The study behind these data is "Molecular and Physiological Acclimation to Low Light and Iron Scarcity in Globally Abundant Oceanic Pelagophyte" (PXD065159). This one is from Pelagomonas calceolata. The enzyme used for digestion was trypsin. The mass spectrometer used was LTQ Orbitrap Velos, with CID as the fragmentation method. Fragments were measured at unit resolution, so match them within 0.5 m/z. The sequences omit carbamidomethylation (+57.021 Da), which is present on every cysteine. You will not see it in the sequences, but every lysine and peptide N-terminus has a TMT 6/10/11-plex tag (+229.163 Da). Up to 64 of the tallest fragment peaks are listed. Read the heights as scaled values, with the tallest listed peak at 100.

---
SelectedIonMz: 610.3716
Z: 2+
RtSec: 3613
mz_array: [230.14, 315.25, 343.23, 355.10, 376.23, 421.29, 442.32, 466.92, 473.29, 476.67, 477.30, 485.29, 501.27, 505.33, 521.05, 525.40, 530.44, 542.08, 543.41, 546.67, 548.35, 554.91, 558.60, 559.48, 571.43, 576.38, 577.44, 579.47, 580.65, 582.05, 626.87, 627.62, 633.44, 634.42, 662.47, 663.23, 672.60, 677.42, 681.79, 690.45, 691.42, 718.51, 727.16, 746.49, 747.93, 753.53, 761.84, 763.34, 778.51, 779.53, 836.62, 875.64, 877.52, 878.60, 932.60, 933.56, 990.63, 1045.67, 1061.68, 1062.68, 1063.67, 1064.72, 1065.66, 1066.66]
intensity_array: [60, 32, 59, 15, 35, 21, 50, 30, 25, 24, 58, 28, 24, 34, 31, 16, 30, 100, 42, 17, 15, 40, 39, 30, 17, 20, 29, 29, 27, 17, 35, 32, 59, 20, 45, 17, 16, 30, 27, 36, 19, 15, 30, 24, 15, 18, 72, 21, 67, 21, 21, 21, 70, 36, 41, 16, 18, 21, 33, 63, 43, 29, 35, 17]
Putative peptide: LVTFANGIR
Reliability: 0.99
Other candidates: none found
Error: -0.1 ppm; Matched intensity: 32%; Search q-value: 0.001; Protein match: DNA topoisomerase 2 (PECAL_1P14800, A0A8J2S5V5); Residues: 303-311; Protein's organism: Pelagomonas calceolata; Neutral mass: 1218.729 Da; Residues whose order the peaks leave open: none
Annotation: y4^2 = 230.14 | y5 = 530.44 | y6 = 677.42 | y7 = 778.51 | y8 = 877.52 | b1 = 343.23 | b2 = 442.32 | b3 = 543.41 | b4 = 690.45 | b6 = 875.64 | b7 = 932.60 | b8 = 1045.67 | b3-18 = 525.40 | a1 = 315.25 | b4 isotope = 691.42 | y7 isotope = 779.53 | y8 isotope = 878.60 | b7 isotope = 933.56